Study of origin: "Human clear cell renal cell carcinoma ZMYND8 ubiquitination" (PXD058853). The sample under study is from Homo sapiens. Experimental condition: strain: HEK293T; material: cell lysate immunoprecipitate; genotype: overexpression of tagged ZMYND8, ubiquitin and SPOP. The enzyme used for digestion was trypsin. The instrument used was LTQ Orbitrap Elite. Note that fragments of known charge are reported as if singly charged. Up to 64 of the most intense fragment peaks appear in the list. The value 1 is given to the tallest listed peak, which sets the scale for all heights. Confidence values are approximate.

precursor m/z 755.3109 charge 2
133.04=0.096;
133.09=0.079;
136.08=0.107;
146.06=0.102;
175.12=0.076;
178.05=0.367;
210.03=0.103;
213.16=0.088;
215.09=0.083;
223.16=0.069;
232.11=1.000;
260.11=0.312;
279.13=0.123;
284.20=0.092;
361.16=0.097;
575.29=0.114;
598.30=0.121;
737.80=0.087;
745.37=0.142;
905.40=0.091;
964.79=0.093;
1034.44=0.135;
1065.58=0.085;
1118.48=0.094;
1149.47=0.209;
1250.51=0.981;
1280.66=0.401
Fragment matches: 175.12 [y1 +R], 598.30 [y4 +FFE], 745.37 [y5 +F], 905.40 [y6 +C[+57.0215]], 1034.44 [y7 +E], 1149.47 [y8 +D], 1250.51 [y9 +T], 260.11 [b2 +C[+57.0215]V], 361.16 [b3 +T], 133.04 [a1], 232.11 [a2]
Top candidate: C[+57.0215]VTDEC[+57.0215]FFFER
Estimated confidence: 0.99
PTMs: carbamidomethylation on C1 and carbamidomethylation on C6
Calculated monoisotopic mass: 1508.6064 Da
Share of listed intensity explained: 61%
Bonds covered: 7 of 10
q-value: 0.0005
Source protein: Fibroblast growth factor 2 (FGF2, P09038)
Position in protein: 229-239
Protein's organism: Homo sapiens
Observed mass: 1508.607 Da
Residues the ladder does not order: C1-V2, F8-E10